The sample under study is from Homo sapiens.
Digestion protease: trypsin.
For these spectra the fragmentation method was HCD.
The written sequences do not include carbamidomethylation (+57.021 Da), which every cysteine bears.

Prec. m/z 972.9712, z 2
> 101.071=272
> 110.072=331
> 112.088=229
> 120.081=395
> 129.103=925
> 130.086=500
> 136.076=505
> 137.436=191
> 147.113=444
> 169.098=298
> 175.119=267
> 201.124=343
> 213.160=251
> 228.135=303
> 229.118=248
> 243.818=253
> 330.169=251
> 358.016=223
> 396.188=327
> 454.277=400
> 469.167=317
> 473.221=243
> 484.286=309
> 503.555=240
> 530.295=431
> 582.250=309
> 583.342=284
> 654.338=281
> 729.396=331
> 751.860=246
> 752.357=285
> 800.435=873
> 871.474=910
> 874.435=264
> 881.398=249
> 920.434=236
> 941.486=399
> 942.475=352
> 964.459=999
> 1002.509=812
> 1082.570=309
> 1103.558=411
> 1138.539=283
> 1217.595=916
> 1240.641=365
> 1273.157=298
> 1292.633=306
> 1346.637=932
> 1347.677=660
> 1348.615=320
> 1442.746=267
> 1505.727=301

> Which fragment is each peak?
147.113 [y1], 454.277 [y4], 729.396 [y6], 800.435 [y7], 871.474 [y8], 1002.509 [y9], 1103.558 [y10], 1217.595 [y11], 1346.637 [y12], 129.103 [y1-H2O], 130.086 [y1-NH3], 469.167 [b6-NH3], 582.250 [b7-NH3], 964.459 [parent-NH3++], 101.071 [imm(Q)], 110.072 [imm(H)], 120.081 [imm(F)]

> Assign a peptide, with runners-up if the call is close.
GGAGENLENTMAAFQHAVK
Confidence in the match: 99%

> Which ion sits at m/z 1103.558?
The ion y10 gives the peak at m/z 1103.558; it corresponds to the last 10 residues (TMAAFQHAVK), charge 1+.

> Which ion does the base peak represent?
m/z 964.459 corresponds to parent-NH3++, i.e. the whole peptide after loss of ammonia.

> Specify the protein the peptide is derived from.
Lysophospholipase D GDPD1 (GDPD1, Q8N9F7), residues 47 to 65.